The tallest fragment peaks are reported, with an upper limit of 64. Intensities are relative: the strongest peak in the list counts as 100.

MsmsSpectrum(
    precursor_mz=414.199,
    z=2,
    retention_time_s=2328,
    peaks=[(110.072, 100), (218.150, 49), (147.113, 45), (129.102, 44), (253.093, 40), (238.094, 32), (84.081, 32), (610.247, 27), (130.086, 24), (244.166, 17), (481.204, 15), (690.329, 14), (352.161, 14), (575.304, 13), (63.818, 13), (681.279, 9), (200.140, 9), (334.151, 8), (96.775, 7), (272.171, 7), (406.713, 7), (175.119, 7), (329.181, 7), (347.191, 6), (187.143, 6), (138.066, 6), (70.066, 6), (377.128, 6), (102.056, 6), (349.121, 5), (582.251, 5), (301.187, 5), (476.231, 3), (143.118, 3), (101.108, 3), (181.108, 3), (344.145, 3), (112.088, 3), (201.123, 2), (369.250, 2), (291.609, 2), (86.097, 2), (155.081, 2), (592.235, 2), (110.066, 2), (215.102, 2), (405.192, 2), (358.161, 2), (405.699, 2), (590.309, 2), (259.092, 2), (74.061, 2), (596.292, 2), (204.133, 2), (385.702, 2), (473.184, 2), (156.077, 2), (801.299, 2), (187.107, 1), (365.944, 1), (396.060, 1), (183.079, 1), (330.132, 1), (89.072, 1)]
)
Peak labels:
ion	m/z
y1 +K	147.113
y2 +A	218.150
y3 +E	347.191
y4 +E	476.231
y5 +V	575.304
y6 +D	690.329
b2 +HD	253.093
b3 +V	352.161
b4 +E	481.204
b5 +E	610.247
b6 +A	681.279
y1-H2O	129.102
y1-NH3	130.086
y2-H2O	200.140
y2-NH3	201.123
y3-H2O	329.181
b3-H2O	334.151
b5-H2O	592.235
a5	582.251
precursor-H2O^2	405.192
int DV-CO	187.107
int DV	215.102
int EE	259.092
int EEA	330.132
int DVE	344.145
int VEE	358.161
int DVEE	473.184
imm. K-NH3	84.081
imm. K	101.108
imm. E	102.056
imm. H	110.072
Proposed peptide: HDVEEAK
P(correct): 99%
Formula: C34H54N10O14
Monoisotopic mass: 826.3821 Da
Share of listed intensity explained: 75%
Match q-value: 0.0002
Precursor neutral mass: 826.383 Da
Order not shown by the fragments: none

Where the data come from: Experimental condition: organism: Synechococcus; treatment: cyanophage infection. The enzyme used for digestion was trypsin. Precursors were fragmented using HCD; instrument: Q Exactive.